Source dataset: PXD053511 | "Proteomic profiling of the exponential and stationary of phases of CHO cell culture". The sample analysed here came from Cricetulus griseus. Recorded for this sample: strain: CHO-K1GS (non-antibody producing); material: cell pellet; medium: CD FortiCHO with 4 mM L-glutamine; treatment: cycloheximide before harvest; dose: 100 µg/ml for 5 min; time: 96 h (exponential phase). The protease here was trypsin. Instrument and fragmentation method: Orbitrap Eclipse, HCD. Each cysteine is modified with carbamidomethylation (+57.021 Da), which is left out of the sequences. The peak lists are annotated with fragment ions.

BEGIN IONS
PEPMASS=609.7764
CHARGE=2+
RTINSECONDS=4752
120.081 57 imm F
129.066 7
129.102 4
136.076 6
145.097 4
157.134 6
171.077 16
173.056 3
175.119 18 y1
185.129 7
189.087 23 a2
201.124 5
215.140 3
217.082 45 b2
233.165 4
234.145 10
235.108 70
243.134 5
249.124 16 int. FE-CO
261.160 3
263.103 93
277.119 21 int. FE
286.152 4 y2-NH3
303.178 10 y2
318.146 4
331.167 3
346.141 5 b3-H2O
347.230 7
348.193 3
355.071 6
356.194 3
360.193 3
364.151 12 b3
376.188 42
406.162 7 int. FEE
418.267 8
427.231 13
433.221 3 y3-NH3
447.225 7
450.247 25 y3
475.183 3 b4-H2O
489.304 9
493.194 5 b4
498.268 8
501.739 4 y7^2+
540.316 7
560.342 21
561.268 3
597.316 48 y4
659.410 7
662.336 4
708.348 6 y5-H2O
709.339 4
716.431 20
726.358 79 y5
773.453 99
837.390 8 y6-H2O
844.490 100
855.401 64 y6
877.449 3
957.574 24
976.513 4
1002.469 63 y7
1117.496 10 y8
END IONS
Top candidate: TDFEEFFQR
Est. probability: 99%
Mods: none
Chemical formula: C56H75N13O18
Calculated mass: 1217.5353 Da
Mass error: +2.4 ppm
Order not shown by the fragments: none
Probable co-eluting peptide: DFLAGGVAAAISK, 2+, precursor 610.34. Ions: y2 234.145, b2 263.103, y3 347.230, b3 376.188, y4 418.267, b4 447.225, y5 489.304, y6 560.342, b6 561.268, y7 659.410, y8 716.431, y9 773.453, y10 844.490, y11 957.574